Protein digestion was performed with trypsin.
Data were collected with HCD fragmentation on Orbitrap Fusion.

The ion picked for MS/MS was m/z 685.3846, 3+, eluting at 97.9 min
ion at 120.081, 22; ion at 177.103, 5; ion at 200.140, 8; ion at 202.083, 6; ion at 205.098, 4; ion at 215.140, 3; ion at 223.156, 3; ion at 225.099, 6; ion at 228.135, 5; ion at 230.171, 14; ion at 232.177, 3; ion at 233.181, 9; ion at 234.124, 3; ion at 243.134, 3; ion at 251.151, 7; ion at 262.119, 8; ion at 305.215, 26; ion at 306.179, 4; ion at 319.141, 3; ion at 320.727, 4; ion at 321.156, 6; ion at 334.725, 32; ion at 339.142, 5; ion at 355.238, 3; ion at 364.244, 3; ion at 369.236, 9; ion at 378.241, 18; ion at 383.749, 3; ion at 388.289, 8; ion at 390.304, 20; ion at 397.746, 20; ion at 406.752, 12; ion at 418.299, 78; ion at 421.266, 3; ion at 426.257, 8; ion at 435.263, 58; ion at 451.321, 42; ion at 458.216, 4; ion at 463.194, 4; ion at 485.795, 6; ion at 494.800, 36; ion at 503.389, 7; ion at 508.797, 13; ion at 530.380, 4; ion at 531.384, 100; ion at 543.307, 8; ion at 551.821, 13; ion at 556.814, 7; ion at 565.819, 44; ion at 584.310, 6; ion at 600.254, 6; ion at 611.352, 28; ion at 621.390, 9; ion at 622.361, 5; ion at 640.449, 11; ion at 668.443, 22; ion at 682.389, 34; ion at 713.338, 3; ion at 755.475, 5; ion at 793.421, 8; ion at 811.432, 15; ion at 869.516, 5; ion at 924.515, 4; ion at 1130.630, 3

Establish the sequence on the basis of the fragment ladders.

At charge 3+, a precursor m/z of 685.3846 gives a neutral mass of 2053.132 Da.

y ions, from the C-terminus, starting at water plus a proton (19.018):
y1 451.321: +432.303 = K(+304.21)
y2 611.352: +160.031 = C(+57.02)
y3 682.389: +71.037 = A
y4 811.432: +129.043 = E
y5 924.515: +113.083 = L/I
MH+ exceeds the last y ion by 1129.62, corresponding to an unread stretch

b series, read from the N-terminus, starting from a proton (1.007):
b1 418.299: +417.292 = L/I with the terminal +304.21
b2 531.384: +113.085 = L/I
b3 668.443: +137.059 = H
b4 755.475: +87.032 = S
b? 869.516: +114.041 = a gap consistent with N, or G + G
b? 1130.630: +261.114 = maybe F + N; order not shown

The steps fix [TMTpro]-LLHS<gap 114.041><gap 261.114>LEAC[Carbamidomethyl]K[TMTpro], where a mass stands for residues that they leave open. Any L could be I.

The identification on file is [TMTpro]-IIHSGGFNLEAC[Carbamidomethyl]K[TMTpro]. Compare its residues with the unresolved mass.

114.041: GG, 114.043 by calculation
261.114: FN, 261.111 by calculation
The whole peptide comes to 2053.128 Da, against 2053.132 measured.

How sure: confident
Peak annotations: b2 at 531.384, b1 at 418.299, b6++ at 435.263, b8++ at 565.819, y1 at 451.321, y3 at 682.389, b3++ at 334.725, y2 at 611.352, intact tag at 305.215, b3 at 668.443, immonium F at 120.081, a1 at 390.304, b5-H2O++ at 397.746, b4++ at 378.241, y4 at 811.432, b7++ at 508.797, b5++ at 406.752, a3 at 640.449, b4-H2O++ at 369.236, y4-H2O at 793.421, internal-NL-CO at 200.140, internal-FN at 262.119, b6-H2O++ at 426.257, a2 at 503.389, internal-IH at 251.151, b8-H2O++ at 556.814, internal-HS at 225.099, internal-SGG at 202.083, y7-H2O++ at 584.310, internal-HSGG at 339.142, internal-NL at 228.135, b9++ at 622.361, b6 at 869.516, internal-GF-CO at 177.103, b4 at 755.475, y5 at 924.515, y2++ at 306.179, internal-GF at 205.098, internal-LE-CO at 215.140, internal-GFN at 319.141, internal-LE at 243.134, internal-IH-CO at 223.156, b8 at 1130.630, internal-FN-CO at 234.124